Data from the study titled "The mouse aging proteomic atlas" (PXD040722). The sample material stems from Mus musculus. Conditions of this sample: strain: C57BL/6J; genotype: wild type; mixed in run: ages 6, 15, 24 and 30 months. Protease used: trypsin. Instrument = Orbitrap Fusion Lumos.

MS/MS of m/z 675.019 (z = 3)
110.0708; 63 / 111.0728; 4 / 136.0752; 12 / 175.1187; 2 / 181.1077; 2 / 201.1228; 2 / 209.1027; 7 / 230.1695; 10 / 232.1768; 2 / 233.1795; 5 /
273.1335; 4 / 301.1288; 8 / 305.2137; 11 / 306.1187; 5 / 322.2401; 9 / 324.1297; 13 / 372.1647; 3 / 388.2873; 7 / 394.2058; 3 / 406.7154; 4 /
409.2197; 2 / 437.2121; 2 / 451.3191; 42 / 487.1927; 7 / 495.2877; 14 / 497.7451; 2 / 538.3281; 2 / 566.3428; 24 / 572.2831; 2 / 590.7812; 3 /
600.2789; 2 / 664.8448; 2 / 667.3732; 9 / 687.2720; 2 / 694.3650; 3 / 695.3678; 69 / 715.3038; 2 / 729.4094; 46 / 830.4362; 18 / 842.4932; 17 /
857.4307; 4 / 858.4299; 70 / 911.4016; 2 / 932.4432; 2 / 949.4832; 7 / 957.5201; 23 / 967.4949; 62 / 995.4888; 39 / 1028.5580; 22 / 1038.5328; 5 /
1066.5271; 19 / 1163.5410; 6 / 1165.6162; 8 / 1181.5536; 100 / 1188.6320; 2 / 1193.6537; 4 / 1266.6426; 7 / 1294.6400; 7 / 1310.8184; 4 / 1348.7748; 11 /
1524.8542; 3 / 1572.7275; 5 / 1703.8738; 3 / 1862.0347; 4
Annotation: y1 (451.3191), y2 (566.3428), y3 (729.4094), y4 (842.4932), y5 (957.5201), y6 (1028.5580), y7 (1165.6162), y8 2+ (664.8448), b1 (495.2877), b3 (695.3678), b4 (858.4299), b5 (995.4888), b6 (1066.5271), b7 (1181.5536), b8 (1294.6400), b10 (1572.7275), b7-H2O (1163.5410), a2 (538.3281), a3 (667.3732), a4 (830.4362), a5 (967.4949), a6 (1038.5328), a8 (1266.6426), internal HA-CO (181.1077), internal HA (209.1027), internal YH-CO (273.1335), internal YH (301.1288), internal HAD (324.1297), internal YHA (372.1647), internal HADI (437.2121), internal YHAD (487.1927), immonium H (110.0708), immonium Y (136.0752), whole tag (305.2137), immonium H 13C (111.0728)
Interpretation: (tmtpro)-W(kyn)AEYHADIYDK(tmtpro) (probable, 90%)
Bond coverage: 9 of 10
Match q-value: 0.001
Organism: Mus musculus
Neutral mass: 2022.035 Da
Order not shown by the fragments: A2-E3